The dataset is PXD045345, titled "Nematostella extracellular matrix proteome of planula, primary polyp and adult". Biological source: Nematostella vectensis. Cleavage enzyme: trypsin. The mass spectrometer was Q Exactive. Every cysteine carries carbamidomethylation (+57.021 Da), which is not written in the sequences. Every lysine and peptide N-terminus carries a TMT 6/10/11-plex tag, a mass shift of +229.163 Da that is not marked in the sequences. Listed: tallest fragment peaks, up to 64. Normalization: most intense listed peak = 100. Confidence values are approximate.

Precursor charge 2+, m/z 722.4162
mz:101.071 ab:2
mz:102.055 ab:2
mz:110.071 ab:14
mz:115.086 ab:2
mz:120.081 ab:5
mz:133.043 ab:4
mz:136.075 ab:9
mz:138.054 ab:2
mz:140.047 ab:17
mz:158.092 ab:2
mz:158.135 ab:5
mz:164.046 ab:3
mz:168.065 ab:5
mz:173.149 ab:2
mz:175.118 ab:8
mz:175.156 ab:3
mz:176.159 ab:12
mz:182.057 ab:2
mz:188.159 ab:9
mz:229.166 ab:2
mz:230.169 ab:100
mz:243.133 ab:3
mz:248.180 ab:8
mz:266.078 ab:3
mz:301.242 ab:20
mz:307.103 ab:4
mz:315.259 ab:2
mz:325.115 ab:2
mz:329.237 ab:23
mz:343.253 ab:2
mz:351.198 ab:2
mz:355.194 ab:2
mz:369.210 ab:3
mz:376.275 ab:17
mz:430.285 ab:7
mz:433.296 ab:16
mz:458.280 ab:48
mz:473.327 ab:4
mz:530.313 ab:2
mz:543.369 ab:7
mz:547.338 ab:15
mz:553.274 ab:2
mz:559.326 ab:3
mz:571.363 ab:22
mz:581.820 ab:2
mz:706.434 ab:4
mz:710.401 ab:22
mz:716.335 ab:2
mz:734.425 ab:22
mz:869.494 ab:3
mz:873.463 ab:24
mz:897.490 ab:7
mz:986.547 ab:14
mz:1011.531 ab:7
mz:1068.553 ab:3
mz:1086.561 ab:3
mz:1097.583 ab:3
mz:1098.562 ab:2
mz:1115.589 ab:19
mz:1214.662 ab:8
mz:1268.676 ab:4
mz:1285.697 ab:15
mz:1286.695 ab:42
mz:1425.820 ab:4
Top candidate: VEIYYNGK, very strong, 99%
Molecular formula: C62[13C]8H108N12[15N]2O18; Monoisotopic mass: 1442.8175 Da; Mass error: +0.2 ppm; Matched intensity: 66%; Bond coverage: 7 of 7; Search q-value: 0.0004; Protein's organism: Nematostella vectensis; Residues whose order the peaks leave open: none
Interpreted peaks:
- cleaved tag, 230.17
- b2, 458.28
- y5, 873.46
- b1, 329.24
- b3, 571.36
- b4, 734.43
- y4, 710.40
- a1, 301.24
- y7, 1115.59
- y1, 376.28
- y2, 433.30
- y3, 547.34
- y6, 986.55
- Y immonium, 136.08
- a3, 543.37
- b5, 897.49
- a2, 430.29
- b6, 1011.53
- a4, 706.43
- b7, 1068.55
- y7-H2O, 1097.58
- a5, 869.49
- int. EI, 243.13
- y3-NH3, 530.31
- E immonium, 102.06
- y7-NH3, 1098.56